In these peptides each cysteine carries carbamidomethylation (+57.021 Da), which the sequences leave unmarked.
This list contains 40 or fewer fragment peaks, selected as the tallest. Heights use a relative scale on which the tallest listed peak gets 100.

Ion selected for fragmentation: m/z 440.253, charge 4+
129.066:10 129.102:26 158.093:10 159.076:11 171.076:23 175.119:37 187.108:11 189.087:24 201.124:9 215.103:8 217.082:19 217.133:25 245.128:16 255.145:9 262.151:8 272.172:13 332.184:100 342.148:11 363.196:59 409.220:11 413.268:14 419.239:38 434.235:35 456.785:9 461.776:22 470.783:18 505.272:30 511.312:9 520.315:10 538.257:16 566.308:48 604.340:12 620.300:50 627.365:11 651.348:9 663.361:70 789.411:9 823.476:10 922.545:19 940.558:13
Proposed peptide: RKEGLLGVSVVDAATSR (0.99)
Theoretical neutral mass: 1756.9795 Da; Protein match: PorV/PorQ family protein (MXAN_1424, Q1DCE2); Protein's organism: Myxococcus xanthus; Neutral mass: 1756.983 Da; Order taken from the database: R1-S9
Peak identities:
m/z 158.093: y1-NH3
m/z 175.119: y1
m/z 245.128: y2-NH3
m/z 262.151: y2
m/z 363.196: y3
m/z 434.235: y4
m/z 461.776: b9-H2O 2+
m/z 470.783: b9 2+
m/z 505.272: y5
m/z 511.312: b10-H2O 2+
m/z 520.315: b10 2+
m/z 620.300: y6
m/z 627.365: b12 2+
m/z 922.545: b9-H2O
m/z 940.558: b9

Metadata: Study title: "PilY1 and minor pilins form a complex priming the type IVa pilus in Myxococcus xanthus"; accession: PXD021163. Organism(s): Myxococcus xanthus DK 1622. Cells lysed in 2% SLS at 95 °C, reduced (TCEP), alkylated (iodoacetamide), acetone precipitated, trypsin digested, C18 desalted; nanoLC C18 120 min gradient on Q Exactive Plus, data-dependent MS/MS, label-free quantification (iBAQ). Recorded for this sample: strain: DK1622 derivative. The proteins were cleaved with trypsin.